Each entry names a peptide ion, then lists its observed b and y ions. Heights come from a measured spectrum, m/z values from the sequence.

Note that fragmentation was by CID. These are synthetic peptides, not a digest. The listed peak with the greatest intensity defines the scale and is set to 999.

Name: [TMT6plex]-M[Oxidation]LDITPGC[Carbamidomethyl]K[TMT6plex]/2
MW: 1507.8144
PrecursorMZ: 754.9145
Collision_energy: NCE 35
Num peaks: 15
376.276 110 y1
377.206 120 b1
490.290 60 b2
536.306 50 y2
593.328 40 y3
605.317 390 b3
690.381 999 y4
718.401 150 b4
791.428 390 y5
819.448 250 b5
904.512 789 y6
973.523 20 b7
1019.539 160 y7
1132.623 150 y8
1133.553 130 b8

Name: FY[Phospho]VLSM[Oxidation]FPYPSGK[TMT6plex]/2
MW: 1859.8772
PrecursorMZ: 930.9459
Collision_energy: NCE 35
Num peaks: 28
376.276 160 y1
391.105 70 b2
433.297 70 y2
490.174 130 b3
512.787 30 y7^2+
520.329 30 y3
586.305 20 y8^2+
603.258 110 b4
617.382 689 y4
629.821 40 y9^2+
686.363 30 y10^2+
690.290 40 b5
735.897 60 y11^2+
780.445 60 y5
837.325 220 b6
857.412 60 y12^2+
877.498 999 y6
984.394 350 b7
1024.567 460 y7
1081.446 30 b8
1171.602 120 y8
1244.510 370 b9
1258.634 220 y9
1341.562 20 b10
1371.718 80 y10
1428.595 30 b11
1470.786 20 y11
1485.616 50 b12

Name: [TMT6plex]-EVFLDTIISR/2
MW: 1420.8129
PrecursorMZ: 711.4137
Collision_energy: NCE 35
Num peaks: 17
262.151 10 y2
359.213 190 b1
375.235 20 y3
458.281 160 b2
488.319 20 y4
589.367 989 y5
605.350 160 b3
704.394 30 y6
718.434 90 b4
817.478 80 y7
833.461 999 b5
934.508 150 b6
964.546 230 y8
1047.592 120 b7
1063.615 230 y9
1160.676 70 b8
1247.708 50 b9

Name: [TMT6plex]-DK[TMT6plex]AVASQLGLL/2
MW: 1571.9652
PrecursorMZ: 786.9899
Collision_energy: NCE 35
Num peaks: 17
345.197 30 b1
472.302 30 b5^2+
515.818 40 b6^2+
579.848 340 b7^2+
614.895 10 y10^2+
636.390 340 b8^2+
664.901 999 b9^2+
702.455 10 b2
721.443 549 b10^2+
773.492 20 b3
872.561 50 b4
943.598 60 b5
1030.630 30 b6
1158.688 40 b7
1228.783 30 y10
1271.772 10 b8
1328.794 10 b9